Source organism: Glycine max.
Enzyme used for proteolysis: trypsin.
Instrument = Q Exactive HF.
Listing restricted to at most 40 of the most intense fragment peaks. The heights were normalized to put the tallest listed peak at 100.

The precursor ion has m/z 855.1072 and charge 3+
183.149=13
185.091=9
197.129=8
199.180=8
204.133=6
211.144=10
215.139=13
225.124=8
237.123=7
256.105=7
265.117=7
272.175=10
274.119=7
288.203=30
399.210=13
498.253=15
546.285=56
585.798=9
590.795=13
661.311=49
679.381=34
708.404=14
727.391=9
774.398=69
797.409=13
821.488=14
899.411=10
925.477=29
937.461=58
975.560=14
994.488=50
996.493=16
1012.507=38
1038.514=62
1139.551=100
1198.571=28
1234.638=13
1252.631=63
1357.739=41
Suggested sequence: IPISNSNAQSWLLTTYLDEELR, probability 0.99
Modified residues: none; Formula: C114H179N29O38; Calculated mass: 2562.2966 Da; Precursor mass error: +1.2 ppm; Intensity explained: 75%; Cleavages seen: 13 of 21; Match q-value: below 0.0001; Order not fixed by the main ion series: I1-P2, I3-A8, L21-R22
Peak labels: 288.203 [y2], 546.285 [y4], 661.311 [y5], 774.398 [y6], 937.461 [y7], 1038.514 [y8], 1139.551 [y9], 1252.631 [y10], 211.144 [b2], 797.409 [b8], 925.477 [b9], 1012.507 [b10], 1198.571 [b11], 1234.638 [y10-H2O], 994.488 [b10-H2O], 183.149 [a2], 197.129 [int(LT-H2O)], 215.139 [int(LT)], 237.123 [int(TY-CO)], 256.105 [int(SW-H2O)], 265.117 [int(TY)], 274.119 [int(SW)]